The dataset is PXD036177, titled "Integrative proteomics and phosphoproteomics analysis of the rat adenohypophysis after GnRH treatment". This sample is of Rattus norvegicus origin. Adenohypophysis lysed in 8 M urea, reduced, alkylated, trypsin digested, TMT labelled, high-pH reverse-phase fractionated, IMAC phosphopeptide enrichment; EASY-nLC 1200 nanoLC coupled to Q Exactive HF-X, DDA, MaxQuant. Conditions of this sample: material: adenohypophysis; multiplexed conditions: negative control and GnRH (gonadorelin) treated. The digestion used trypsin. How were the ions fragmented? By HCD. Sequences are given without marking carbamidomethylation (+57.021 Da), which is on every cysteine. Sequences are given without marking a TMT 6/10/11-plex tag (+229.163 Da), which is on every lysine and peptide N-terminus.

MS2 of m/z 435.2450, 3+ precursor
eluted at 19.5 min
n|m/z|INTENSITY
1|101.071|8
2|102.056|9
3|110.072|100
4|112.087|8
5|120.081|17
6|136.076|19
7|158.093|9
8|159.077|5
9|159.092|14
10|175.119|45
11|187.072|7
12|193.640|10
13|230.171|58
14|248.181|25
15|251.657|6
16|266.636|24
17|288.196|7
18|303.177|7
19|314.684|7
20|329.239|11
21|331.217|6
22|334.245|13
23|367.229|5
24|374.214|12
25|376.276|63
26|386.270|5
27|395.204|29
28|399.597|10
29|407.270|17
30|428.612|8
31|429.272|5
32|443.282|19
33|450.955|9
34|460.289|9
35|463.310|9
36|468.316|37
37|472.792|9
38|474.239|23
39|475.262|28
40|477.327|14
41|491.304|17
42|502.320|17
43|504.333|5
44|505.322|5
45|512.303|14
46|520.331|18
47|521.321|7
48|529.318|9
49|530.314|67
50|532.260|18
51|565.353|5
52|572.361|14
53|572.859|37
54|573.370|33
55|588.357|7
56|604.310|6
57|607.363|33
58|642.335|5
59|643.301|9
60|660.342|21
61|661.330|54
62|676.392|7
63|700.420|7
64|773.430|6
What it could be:
  VNSLGETAQR	0.99
PTMs: only the fixed ones
Intensity explained: 33%
Backbone bonds with an ion: 9 of 9
Measured neutral mass: 1302.713 Da
Residues the ladder does not order: none
Interpreted peaks:
530.314: b(3)+
230.171: whole tag
661.330: y(6)+
175.119: y(1)+
475.262: y(4)+
443.282: b(2)+
502.320: a(3)+
512.303: b(3)-H2O+
374.214: y(3)+
329.239: b(1)+
102.056: immonium E
158.093: y(1)-NH3+
112.087: immonium R-NH3
101.071: immonium Q
700.420: b(5)+
303.177: y(2)+
604.310: y(5)+